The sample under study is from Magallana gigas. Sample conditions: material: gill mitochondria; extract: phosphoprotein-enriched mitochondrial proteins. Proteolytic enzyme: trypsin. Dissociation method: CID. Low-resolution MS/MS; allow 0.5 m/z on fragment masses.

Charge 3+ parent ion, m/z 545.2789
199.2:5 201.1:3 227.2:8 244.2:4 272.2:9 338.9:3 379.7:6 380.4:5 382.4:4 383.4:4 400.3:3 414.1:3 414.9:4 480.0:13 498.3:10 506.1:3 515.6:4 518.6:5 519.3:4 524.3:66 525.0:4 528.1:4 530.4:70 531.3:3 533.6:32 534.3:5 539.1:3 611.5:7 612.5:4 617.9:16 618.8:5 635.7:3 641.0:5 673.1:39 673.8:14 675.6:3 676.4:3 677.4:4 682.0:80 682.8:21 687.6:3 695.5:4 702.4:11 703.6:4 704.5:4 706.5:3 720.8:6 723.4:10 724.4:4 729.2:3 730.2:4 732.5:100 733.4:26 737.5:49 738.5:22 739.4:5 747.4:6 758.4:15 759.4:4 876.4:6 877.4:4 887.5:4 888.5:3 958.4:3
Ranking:
* [Carbamidomethyl]-ITQFEAEFLDHVK, 0.85
Chemical formula: C75H112N18O23
Precursor error: +0.1 ppm
Explained intensity: 37%
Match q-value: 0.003
Residues the ladder does not order: F4-E5, D10-K13
Fragment assignments:
244.2 a2
272.2 b2
379.7 y6 2+
400.3 b3
480.0 y8 2+
498.3 y4
611.5 y5
617.9 y10 2+
682.0 y11 2+
723.4 y12-H2O 2+
732.5 y12 2+
747.4 b6
758.4 y6
759.4 y6 isotope
876.4 b7
877.4 b7 isotope
887.5 y7